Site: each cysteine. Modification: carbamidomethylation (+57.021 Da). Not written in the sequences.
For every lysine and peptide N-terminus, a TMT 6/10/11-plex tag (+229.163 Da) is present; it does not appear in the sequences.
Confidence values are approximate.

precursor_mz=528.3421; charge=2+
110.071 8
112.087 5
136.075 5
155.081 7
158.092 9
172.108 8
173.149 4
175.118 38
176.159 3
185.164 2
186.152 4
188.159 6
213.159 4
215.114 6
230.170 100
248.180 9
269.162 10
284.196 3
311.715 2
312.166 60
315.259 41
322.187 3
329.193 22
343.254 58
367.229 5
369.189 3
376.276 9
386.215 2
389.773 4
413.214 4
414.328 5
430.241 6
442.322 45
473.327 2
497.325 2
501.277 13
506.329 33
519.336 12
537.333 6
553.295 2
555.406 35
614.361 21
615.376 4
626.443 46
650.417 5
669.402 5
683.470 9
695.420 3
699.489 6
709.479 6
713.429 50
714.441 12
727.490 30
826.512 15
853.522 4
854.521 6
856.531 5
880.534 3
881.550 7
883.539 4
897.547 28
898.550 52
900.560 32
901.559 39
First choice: IVIATPGR
Confidence: more likely than not
Neutral mass: 1054.670 Da
Fragment ions:
* 175.118 = y1+
* 329.193 = y3+
* 430.241 = y4+
* 501.277 = y5+
* 614.361 = y6+
* 713.429 = y7+
* 343.254 = b1+
* 442.322 = b2+
* 555.406 = b3+
* 626.443 = b4+
* 727.490 = b5+
* 158.092 = y1-NH3+
* 215.114 = y2-NH3+
* 312.166 = y3-NH3+
* 413.214 = y4-NH3+
* 695.420 = y7-H2O+
* 709.479 = b5-H2O+
* 315.259 = a1+
* 414.328 = a2+
* 519.336 = precursor-H2O++
* 155.081 = PG internal
* 185.164 = VI-CO internal
* 213.159 = VI internal
* 284.196 = VIA internal
* 112.087 = Imm-R-NH3
* 230.170 = cleaved tag

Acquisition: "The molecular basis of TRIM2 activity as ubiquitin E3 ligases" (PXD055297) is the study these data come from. Species listed for the study: Homo sapiens and Mus musculus. Conditions of this sample: method: TMT isobaric labelling, high pH reversed-phase fractionation, nanoLC-MS/MS DDA; fraction: fraction 3. Digestion protease: trypsin. Fragmentation by HCD.